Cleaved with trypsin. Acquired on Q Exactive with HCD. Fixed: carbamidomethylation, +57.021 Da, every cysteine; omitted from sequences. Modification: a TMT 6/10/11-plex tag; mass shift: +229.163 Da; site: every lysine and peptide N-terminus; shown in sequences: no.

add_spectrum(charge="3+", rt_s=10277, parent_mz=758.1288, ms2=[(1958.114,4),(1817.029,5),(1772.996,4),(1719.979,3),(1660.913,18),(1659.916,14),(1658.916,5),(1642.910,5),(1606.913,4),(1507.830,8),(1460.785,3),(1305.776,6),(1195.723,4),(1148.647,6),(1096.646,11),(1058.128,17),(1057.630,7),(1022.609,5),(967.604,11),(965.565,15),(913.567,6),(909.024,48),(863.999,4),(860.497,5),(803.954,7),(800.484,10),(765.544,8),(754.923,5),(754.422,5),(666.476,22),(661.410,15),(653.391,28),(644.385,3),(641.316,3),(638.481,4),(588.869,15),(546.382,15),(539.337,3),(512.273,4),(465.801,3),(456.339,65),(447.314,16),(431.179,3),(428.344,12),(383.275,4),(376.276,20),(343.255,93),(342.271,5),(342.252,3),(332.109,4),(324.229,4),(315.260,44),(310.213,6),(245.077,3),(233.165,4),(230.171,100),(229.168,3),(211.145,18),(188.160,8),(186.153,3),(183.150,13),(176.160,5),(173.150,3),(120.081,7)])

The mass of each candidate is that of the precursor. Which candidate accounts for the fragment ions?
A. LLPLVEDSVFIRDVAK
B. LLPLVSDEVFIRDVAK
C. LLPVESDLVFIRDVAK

Pick B, LLPLVSDEVFIRDVAK.

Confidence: almost certain
Fragment matches:
| m/z | ion |
|---|---|
| 230.171 | cleaved tag |
| 343.255 | b1 |
| 456.339 | b2 |
| 909.024 | y14++ |
| 315.260 | a1 |
| 653.391 | y9++ |
| 666.476 | b4 |
| 376.276 | y1 |
| 211.145 | internal-LP |
| 447.314 | y2 |
| 546.382 | y3 |
| 661.410 | y4 |
| 965.565 | y15++ |
| 588.869 | y8++ |
| 183.150 | internal-LP-CO |
| 428.344 | a2 |
| 967.604 | b7 |
| 1096.646 | b8 |
| 800.484 | y5-NH3 |
| 765.544 | b5 |
| 1507.830 | y11 |
| 803.954 | y12++ |
| 120.081 | Imm-F |
| 913.567 | y6-NH3 |
| 310.213 | internal-PLV |
| 1305.776 | y9 |
| 754.923 | y11++ isotope |
| 1817.029 | y14 |
| 860.497 | y13++ |
| 754.422 | y11++ |
| 1606.913 | y12 |
| 638.481 | a4 |
| 1195.723 | b9 |
| 324.229 | internal-LPL |
| 512.273 | internal-PLVSD |
| 332.109 | internal-SDE |
| 863.999 | b13++ |
| 465.801 | y6++ |
| 245.077 | internal-DE |
| 431.179 | internal-VSDE |
| 641.316 | internal-PLVSDE |
| 539.337 | y7++ |
| 644.385 | y4-NH3 |
| 1719.979 | y13 |